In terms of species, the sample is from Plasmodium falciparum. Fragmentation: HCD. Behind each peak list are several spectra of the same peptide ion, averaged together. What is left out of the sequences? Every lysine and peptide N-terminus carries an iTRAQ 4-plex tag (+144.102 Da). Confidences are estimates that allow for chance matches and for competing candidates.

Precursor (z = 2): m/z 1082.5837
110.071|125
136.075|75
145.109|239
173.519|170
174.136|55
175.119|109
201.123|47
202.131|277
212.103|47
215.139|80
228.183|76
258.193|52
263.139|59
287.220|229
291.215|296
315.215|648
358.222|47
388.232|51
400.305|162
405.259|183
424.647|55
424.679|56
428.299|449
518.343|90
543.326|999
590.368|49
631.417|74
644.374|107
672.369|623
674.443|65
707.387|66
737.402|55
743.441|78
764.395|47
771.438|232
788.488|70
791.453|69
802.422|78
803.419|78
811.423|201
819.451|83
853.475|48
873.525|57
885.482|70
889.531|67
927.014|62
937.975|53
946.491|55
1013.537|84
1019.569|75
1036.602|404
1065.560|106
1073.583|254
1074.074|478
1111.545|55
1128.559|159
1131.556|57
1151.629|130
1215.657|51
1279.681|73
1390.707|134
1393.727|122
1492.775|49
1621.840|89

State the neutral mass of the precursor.
2163.153 Da, found by subtracting 1.00728 from the m/z and multiplying the difference by 2.

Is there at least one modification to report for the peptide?
The answer is no.

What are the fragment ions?
291.215 y1; 405.259 y2; 518.343 y3; 674.443 y4; 788.488 y5; 889.531 y6; 1036.602 y7; 1151.629 y8; 1279.681 y9; 1393.727 y10; 1621.840 y12; 811.423 y12(2+); 202.131 b1; 315.215 b2; 428.299 b3; 543.326 b4; 672.369 b5; 771.438 b6; 885.482 b7; 1013.537 b8; 1128.559 b9; 388.232 y2-NH3; 1019.569 y7-NH3; 802.422 y12-H2O(2+); 1111.545 b9-NH3; 174.136 a1; 287.220 a2; 400.305 a3; 644.374 a5; 743.441 a6; 1073.583 prec-H2O(2+); 1074.074 prec-NH3(2+); 145.109 intact tag

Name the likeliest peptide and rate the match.
GLIDEVNQDFTNRINK (99%)

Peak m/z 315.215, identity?
m/z 315.215 represents b2, namely the first 2 residues (GL), charge 1+.

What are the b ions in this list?
b1, b2, b3, b4, b5, b6, b7, b8 and b9.